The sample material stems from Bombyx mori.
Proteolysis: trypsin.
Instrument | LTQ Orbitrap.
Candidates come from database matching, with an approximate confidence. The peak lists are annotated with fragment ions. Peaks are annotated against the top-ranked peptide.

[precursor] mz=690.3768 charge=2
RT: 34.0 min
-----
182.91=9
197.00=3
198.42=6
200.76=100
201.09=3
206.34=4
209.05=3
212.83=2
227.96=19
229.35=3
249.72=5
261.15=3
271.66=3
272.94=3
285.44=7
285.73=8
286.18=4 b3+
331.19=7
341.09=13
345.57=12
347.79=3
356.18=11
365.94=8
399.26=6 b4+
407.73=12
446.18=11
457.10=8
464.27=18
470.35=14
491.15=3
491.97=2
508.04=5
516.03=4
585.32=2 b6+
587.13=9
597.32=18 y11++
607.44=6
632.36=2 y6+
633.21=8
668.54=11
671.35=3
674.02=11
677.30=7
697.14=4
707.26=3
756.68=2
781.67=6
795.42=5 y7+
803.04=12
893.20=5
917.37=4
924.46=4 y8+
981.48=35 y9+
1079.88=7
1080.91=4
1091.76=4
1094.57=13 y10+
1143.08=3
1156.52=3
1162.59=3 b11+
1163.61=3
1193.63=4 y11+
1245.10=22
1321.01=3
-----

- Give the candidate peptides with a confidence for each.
  1) SVVIGEYETAIAK: near certain

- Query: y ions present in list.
  y6, y7, y8, y9, y10 and y11.

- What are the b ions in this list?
  b3, b4, b6 and b11.

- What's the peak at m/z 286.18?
  The peak at m/z 286.18 comes from b3+, that is, the first 3 residues (SVV), charge 1+.

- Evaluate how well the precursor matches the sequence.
  A theoretical m/z of 690.3745 puts the error at +3.4 ppm.